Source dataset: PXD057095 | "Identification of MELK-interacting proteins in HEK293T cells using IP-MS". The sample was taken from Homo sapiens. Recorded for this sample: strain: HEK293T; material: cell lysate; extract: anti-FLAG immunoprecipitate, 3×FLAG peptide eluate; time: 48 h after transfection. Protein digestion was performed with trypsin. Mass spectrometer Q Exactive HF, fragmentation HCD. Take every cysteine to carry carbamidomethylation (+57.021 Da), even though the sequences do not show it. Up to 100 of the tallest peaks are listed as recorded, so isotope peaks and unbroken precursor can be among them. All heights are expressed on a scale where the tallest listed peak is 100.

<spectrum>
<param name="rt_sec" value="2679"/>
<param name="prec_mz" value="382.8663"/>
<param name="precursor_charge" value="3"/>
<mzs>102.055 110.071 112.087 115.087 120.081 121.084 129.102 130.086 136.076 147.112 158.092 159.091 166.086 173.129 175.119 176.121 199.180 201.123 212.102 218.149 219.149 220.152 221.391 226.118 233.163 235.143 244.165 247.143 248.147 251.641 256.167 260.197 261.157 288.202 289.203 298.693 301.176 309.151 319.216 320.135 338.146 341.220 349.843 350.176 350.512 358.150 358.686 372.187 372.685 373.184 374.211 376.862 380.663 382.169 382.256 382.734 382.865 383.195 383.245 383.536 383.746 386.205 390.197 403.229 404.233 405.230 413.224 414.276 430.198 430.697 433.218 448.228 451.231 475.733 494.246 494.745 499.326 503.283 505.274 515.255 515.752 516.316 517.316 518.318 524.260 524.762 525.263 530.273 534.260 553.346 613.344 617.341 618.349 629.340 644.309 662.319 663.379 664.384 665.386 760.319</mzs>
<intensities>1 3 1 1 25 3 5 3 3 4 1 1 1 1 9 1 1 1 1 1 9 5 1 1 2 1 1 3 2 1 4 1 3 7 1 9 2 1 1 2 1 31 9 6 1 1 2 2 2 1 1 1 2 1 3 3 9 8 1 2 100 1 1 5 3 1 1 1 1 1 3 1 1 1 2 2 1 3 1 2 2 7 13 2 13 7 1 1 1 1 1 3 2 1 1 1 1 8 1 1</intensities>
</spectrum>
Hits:
1. VPLVAPEDLR and a calcium ion in place of two protons (+37.947 Da), position not fixed by the fragments (probable, 90%)
Protein match: Protein arginine N-methyltransferase 5 (PRMT5, O14744) | Residues: 155-164
Peak annotations: [(112.087, "imm(R-NH3)"), (158.092, "y1-NH3+"), (175.119, "y1+"), (176.121, "y1+ isotope"), (288.202, "y2+"), (289.203, "y2+ isotope"), (349.843, "y9+++"), (350.176, "y9+++ isotope"), (350.512, "y9+++ 2nd isotope"), (376.862, "prec-H2O+++"), (382.865, "prec+++"), (386.205, "y3-NH3+"), (403.229, "y3+"), (475.733, "y8++"), (515.255, "y9-H2O++"), (515.752, "y9-H2O++ isotope"), (524.260, "y9++"), (524.762, "y9++ isotope"), (525.263, "y9++ 2nd isotope")]